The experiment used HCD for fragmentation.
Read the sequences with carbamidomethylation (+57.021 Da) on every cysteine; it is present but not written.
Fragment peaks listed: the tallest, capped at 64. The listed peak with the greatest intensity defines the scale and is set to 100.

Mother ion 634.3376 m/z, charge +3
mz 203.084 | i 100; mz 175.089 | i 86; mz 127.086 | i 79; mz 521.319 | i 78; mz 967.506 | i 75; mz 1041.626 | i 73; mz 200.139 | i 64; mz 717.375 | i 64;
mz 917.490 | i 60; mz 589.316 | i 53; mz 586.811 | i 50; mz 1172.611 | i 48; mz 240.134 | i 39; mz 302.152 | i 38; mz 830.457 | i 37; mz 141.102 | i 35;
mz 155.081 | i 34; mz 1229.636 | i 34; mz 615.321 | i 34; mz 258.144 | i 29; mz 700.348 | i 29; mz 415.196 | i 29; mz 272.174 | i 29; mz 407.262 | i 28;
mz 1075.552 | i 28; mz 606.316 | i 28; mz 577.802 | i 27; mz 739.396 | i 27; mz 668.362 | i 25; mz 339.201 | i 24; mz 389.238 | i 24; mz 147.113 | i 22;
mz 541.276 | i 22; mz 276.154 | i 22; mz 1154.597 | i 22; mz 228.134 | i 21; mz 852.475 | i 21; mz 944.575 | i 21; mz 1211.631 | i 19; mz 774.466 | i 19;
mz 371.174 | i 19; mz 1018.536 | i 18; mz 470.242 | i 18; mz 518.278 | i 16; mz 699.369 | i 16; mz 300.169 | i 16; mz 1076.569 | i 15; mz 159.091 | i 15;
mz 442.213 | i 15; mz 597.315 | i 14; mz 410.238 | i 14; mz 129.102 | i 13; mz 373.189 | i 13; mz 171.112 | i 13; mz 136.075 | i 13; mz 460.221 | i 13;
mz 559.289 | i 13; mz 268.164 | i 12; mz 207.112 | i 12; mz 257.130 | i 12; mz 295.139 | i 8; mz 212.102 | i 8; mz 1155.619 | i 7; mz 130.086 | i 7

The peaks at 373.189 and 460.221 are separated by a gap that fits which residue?
That is a gap of 87.032, so it matches serine (S) (residue mass 87.032).

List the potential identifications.
* AMVASVLGPGTSLQAELEK (99%)

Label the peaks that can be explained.
127.09 = internal-GP-CO, 129.10 = y1-H2O, 130.09 = y1-NH3, 147.11 = y1, 155.08 = internal-GP, 171.11 = internal-VA, 175.09 = a2, 203.08 = b2, 212.10 = internal-GPG, 258.14 = y2-H2O, 268.16 = internal-LGP, 276.15 = y2, 302.15 = b3, 373.19 = b4, 389.24 = y3, 442.21 = b5-H2O, 460.22 = b5, 518.28 = y4, 541.28 = b6-H2O, 559.29 = b6, 577.80 = y11-H2O^2, 586.81 = y11^2, 589.32 = y5, 606.32 = y12-H2O^2, 615.32 = y12^2, 699.37 = y6-H2O, 700.35 = y6-NH3, 717.38 = y6, 830.46 = y7, 917.49 = y8, 1018.54 = y9, 1075.55 = y10, 1154.60 = y11-H2O, 1172.61 = y11, 1211.63 = y12-H2O, 1229.64 = y12

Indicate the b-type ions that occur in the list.
b2, b3, b4, b5 and b6.

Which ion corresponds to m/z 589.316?
At m/z 589.316 the ion is y5, which denotes the last 5 residues (AELEK), charge 1+.